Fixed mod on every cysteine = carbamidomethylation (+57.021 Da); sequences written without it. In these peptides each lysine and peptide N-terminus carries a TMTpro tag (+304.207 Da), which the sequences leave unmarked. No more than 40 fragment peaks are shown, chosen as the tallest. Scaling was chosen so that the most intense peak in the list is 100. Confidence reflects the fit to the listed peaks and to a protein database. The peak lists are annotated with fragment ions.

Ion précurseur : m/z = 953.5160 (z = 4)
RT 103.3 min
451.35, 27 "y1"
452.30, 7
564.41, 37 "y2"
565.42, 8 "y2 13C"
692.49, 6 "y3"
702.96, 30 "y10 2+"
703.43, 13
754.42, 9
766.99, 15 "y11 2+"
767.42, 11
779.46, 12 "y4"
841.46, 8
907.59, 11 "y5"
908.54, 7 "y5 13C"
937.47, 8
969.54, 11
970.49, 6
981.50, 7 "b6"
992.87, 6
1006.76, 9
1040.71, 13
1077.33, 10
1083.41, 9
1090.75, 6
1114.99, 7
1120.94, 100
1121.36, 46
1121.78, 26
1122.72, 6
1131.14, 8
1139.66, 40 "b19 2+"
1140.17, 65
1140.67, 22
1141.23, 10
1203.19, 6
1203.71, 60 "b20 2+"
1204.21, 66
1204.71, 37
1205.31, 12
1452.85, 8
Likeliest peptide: FSLESLGISSLQTSEHGTVQPGETIQSQIK selected as M+1
Chance of being right: 0.65
Other contenders: FSLESLGISSLQ[Deamidated]TSEHGTVQPGETIQSQIK [0.15]
Either deamidation, or the instrument picked a heavier isotope.
Precursor neutral mass: 3810.035 Da (M+1 peak)

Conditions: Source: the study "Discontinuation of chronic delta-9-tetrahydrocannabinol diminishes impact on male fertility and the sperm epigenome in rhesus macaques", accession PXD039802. The sample was obtained from Macaca mulatta. Conditions of this sample: run type: fraction series; material: seminal fluid; mixed conditions: pre-THC, moderate THC, heavy THC and post-discontinuation samples plus pooled reference. The enzyme used for digestion was trypsin. Data acquired on Orbitrap Fusion. Low-resolution MS/MS; allow 0.5 m/z on fragment masses.